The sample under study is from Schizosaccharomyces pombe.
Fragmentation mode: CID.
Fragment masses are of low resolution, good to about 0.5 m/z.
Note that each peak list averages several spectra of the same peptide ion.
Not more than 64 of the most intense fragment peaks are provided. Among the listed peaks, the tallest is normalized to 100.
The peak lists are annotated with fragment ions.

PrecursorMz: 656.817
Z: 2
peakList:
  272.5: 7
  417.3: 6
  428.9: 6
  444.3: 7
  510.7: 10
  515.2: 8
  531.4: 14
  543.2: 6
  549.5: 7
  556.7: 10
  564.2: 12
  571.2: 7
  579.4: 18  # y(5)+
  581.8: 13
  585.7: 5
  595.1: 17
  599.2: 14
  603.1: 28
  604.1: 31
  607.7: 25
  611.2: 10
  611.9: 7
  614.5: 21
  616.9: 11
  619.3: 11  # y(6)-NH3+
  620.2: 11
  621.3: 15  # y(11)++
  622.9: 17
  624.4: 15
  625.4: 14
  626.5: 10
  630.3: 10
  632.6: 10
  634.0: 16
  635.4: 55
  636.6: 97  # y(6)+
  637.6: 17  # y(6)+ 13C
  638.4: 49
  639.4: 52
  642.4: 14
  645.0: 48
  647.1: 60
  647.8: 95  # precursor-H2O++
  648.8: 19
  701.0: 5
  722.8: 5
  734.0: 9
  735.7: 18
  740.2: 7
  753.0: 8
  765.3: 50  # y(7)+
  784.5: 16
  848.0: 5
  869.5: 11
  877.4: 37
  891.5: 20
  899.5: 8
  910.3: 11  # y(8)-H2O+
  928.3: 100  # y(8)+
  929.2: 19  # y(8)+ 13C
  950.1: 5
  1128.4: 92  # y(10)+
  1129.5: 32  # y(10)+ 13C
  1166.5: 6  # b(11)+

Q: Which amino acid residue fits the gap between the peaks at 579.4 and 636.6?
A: Observed 57.2, residue mass 57.0, matched to glycine (G).

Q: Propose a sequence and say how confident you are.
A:
#1 AISLYEGTDSEK (confidence 0.99)

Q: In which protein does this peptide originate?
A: Histone-lysine N-methyltransferase set5 (set5, O74467), residues 254 to 265.

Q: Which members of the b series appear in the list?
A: b11.